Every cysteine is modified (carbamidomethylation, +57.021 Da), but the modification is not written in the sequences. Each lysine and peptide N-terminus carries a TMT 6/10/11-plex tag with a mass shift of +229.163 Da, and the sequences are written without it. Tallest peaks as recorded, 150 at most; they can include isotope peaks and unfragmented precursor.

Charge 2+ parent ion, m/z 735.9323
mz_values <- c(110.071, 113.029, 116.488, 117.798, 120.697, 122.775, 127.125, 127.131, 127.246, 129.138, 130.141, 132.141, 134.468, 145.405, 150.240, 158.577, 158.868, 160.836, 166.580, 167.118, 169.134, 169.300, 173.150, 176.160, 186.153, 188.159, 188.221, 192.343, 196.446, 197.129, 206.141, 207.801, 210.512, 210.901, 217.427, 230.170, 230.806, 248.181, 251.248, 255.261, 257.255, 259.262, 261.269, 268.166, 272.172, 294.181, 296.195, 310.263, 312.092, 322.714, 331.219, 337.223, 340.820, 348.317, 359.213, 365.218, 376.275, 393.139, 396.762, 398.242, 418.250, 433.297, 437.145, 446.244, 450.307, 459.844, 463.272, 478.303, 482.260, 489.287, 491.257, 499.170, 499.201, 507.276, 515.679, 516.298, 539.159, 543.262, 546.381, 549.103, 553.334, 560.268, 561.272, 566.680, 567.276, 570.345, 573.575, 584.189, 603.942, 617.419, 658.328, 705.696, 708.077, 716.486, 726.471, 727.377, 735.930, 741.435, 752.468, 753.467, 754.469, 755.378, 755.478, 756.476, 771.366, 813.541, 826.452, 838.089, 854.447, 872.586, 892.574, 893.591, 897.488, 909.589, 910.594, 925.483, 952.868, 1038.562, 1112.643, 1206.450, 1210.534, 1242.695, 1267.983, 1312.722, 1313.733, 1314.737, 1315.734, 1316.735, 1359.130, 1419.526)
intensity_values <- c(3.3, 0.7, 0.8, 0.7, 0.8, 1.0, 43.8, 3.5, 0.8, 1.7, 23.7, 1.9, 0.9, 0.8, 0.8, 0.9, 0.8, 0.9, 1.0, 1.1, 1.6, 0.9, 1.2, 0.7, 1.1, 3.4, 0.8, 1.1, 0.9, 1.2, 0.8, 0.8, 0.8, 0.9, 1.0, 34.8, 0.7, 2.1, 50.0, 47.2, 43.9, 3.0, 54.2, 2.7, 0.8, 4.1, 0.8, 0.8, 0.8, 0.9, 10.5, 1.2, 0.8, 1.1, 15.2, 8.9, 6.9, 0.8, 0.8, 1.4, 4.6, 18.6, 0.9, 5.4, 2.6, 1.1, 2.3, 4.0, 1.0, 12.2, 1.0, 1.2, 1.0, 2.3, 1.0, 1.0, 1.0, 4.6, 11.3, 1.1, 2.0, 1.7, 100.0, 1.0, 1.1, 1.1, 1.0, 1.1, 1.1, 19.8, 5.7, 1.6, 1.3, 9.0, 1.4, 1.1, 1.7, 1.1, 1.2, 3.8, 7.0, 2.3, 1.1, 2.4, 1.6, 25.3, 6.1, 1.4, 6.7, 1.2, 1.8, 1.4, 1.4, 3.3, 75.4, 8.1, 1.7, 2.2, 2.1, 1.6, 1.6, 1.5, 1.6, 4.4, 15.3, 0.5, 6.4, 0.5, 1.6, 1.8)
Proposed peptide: ESDPPVALGK
P(correct): 99%
Other candidates: none
Calculated mass: 1469.8495 Da; Error: +0.3 ppm; Backbone bonds with an ion: 9 of 9; Stretches of unproven order: none
Fragment annotation: 127.13 [reporter]; 127.13 [reporter]; 129.14 [reporter]; 130.14 [reporter]; 169.13 [PV-CO internal]; 197.13 [PV internal]; 230.17 [whole tag]; 268.17 [PVA internal]; 294.18 [PPV internal]; 331.22 [a1+]; 359.21 [b1+]; 365.22 [PPVA internal]; 376.28 [y1+]; 418.25 [a2+]; 433.30 [y2+]; 446.24 [b2+]; 478.30 [PPVAL internal]; 543.26 [b3-H2O+]; 546.38 [y3+]; 561.27 [b3+]; 617.42 [y4+]; 658.33 [b4+]; 716.49 [y5+]; 735.93 [precursor++]; 755.38 [b5+]; 813.54 [y6+]; 826.45 [a6+]; 854.45 [b6+]; 897.49 [a7+]; 910.59 [y7+]; 925.48 [b7+]; 1038.56 [b8+]; 1112.64 [y9+]

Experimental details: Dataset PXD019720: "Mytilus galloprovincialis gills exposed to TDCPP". Material from Mytilus galloprovincialis was analysed. Conditions of this sample: run type: fraction series; material: gills; mixed conditions: control, solvent control (acetone) and TDCPP 10 µg/L at 7 and 28 days; extract: high pH reversed-phase peptide fraction; fraction: fraction 3. The peptides come from proteins digested with trypsin. The mass spectrometer was LTQ Orbitrap Elite.